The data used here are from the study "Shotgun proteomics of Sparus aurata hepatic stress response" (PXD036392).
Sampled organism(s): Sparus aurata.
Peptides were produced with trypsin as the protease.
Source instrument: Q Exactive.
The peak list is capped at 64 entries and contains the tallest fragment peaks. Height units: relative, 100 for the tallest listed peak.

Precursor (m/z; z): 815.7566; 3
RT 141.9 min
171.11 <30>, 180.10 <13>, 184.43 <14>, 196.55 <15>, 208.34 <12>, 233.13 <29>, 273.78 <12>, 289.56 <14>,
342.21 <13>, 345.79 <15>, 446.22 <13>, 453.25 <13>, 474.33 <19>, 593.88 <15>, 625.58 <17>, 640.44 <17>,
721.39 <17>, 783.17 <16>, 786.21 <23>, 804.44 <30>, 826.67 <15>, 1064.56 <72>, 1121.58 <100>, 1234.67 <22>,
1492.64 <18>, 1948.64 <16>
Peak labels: 1121.58 = y10 | 1064.56 = y9 | 171.11 = b2 | 804.44 = y7 | 1234.67 = y11 | 474.33 = y4
Possible identities:
1) VAFYTALTDAGTLGPYNTDITLK, probability 90%
Modifications: none; Matched intensity: 46%